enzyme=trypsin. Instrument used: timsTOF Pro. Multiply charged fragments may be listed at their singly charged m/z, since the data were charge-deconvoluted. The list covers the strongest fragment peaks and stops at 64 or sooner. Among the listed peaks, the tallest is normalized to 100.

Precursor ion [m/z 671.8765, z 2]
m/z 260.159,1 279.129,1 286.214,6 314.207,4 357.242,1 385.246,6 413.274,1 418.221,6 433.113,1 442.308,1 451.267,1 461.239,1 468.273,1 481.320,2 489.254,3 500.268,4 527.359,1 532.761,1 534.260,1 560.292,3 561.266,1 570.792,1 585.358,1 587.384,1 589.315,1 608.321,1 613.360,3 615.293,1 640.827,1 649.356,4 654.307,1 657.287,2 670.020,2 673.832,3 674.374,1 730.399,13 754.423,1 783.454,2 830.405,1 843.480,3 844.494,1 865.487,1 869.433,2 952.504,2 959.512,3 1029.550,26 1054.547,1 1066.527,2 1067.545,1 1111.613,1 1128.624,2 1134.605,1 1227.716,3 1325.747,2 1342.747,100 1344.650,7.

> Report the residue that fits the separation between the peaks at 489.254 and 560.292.
The spacing of 71.038 matches alanine (A), whose residue mass is 71.037.

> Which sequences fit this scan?
K(hib)VADIGLAAWGR
Reliability: 0.90

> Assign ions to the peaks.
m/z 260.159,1 [n/a] 279.129,1 [n/a] 286.214,6 [a2] 314.207,4 [b2] 357.242,1 [n/a] 385.246,6 [b3] 413.274,1 [n/a] 418.221,6 [y3] 433.113,1 [n/a] 442.308,1 [n/a] 451.267,1 [n/a] 461.239,1 [n/a] 468.273,1 [n/a] 481.320,2 [n/a] 489.254,3 [y4] 500.268,4 [b4] 527.359,1 [n/a] 532.761,1 [n/a] 534.260,1 [n/a] 560.292,3 [y5] 561.266,1 [n/a] 570.792,1 [n/a] 585.358,1 [a5] 587.384,1 [n/a] 589.315,1 [n/a] 608.321,1 [n/a] 613.360,3 [b5] 615.293,1 [n/a] 640.827,1 [n/a] 649.356,4 [n/a] 654.307,1 [n/a] 657.287,2 [n/a] 670.020,2 [n/a] 673.832,3 [n/a] 674.374,1 [n/a] 730.399,13 [y7] 754.423,1 [n/a] 783.454,2 [b7] 830.405,1 [n/a] 843.480,3 [y8] 844.494,1 [n/a] 865.487,1 [n/a] 869.433,2 [n/a] 952.504,2 [n/a] 959.512,3 [n/a] 1029.550,26 [y10] 1054.547,1 [n/a] 1066.527,2 [n/a] 1067.545,1 [n/a] 1111.613,1 [b10] 1128.624,2 [y11] 1134.605,1 [n/a] 1227.716,3 [n/a] 1325.747,2 [n/a] 1342.747,100 [p] 1344.650,7 [n/a].